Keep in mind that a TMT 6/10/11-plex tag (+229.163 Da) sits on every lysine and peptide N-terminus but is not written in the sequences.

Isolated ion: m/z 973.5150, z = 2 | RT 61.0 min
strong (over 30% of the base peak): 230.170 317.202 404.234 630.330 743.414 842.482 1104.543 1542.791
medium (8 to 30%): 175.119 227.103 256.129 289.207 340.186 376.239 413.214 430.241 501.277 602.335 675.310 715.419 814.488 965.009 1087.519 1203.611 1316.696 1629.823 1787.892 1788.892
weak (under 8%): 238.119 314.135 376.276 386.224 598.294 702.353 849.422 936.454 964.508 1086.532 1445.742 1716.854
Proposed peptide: SSPEIVPASFSNAPSAR 99%
Precursor error: +2.4 ppm
Share of listed intensity explained: 92%
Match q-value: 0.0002
Observed mass: 1945.015 Da
Stretches of unproven order: P3-E4, P7-A8, S11-N12, P14-A16
Ion assignments: y1 = 175.119, internal PE = 227.103, whole tag = 230.170, internal PAS-H2O = 238.119, internal PAS = 256.129, a1 = 289.207, internal SPE = 314.135, b1 = 317.202, internal PEI = 340.186, a2 = 376.239, b2-H2O = 386.224, b2 = 404.234, y4-NH3 = 413.214, y4 = 430.241, y6-NH3 = 598.294, a4 = 602.335, b4 = 630.330, y7 = 702.353, a5 = 715.419, b5 = 743.414, a6 = 814.488, b6 = 842.482, y8 = 849.422, y9 = 936.454, parent-H2O++ = 964.508, parent-H2O++ 13C = 965.009, y11-H2O = 1086.532, y11-NH3 = 1087.519, y11 = 1104.543, y12 = 1203.611, y13 = 1316.696, b12 = 1445.742, y15 = 1542.791, y16 = 1629.823

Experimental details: The sample was obtained from Drosophila melanogaster. The sample: run type: fraction series; strain: w1118; material: thorax (skeletal muscle), male; mixed conditions: age 1 week and 8 weeks; fraction: 15. Enzymatic digestion was performed using trypsin. Instrument and fragmentation method: Orbitrap Fusion, HCD.